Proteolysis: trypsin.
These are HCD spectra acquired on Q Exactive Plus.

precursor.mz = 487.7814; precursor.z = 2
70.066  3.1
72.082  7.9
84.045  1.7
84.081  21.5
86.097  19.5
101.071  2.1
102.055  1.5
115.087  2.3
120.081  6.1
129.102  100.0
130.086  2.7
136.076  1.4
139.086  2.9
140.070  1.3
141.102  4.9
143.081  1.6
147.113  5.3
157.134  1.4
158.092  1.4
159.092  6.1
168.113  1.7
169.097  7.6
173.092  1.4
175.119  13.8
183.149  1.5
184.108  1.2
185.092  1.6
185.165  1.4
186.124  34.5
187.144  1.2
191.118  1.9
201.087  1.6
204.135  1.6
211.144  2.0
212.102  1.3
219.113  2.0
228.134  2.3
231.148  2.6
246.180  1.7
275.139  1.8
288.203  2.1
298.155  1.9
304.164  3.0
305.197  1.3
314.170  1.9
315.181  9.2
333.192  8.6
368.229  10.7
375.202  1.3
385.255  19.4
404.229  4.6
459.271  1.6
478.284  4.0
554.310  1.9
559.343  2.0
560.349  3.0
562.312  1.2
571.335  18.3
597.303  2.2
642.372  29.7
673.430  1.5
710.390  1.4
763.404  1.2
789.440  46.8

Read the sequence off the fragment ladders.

The precursor appears at m/z 487.7814 with charge 2+; its neutral mass is 973.548 Da.

y series from the C-terminal end, starting value H2O + H+ (19.018):
y1 175.119: +156.101 = R
y2 288.203: +113.084 = L/I
y3 385.255: +97.052 = P
y4 571.335: +186.080 = W
y5 642.372: +71.037 = A
y6 789.440: +147.068 = F
Final y -> MH+: 185.12 = a gap, perhaps G + K

b series (read from the N-terminus; start 1.007, a proton):
b2 186.124: +185.117 = a gap, perhaps G + K
b3 333.192: +147.068 = F
b4 404.229: +71.037 = A

Together the steps give (185.117 Da)FAWPLR, with each open stretch written as its mass. Read L as L or I.

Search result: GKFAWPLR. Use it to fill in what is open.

GK accounts for the 185.117 gap (calc. 185.116).
Calculated mass 973.550 Da; observed 973.548 Da.

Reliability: 99%
Interpreted peaks:
175.119 → y1
288.203 → y2
385.255 → y3
571.335 → y4
642.372 → y5
789.440 → y6
459.271 → y7 2+
186.124 → b2
333.192 → b3
404.229 → b4
158.092 → y1-NH3
368.229 → y3-NH3
554.310 → y4-NH3
168.113 → b2-H2O
169.097 → b2-NH3
315.181 → b3-H2O
305.197 → a3
183.149 → internal PL-CO
191.118 → internal FA-CO
211.144 → internal PL
219.113 → internal FA
70.066 → immonium P
84.081 → immonium K-NH3
86.097 → immonium L/I
120.081 → immonium F
159.092 → immonium W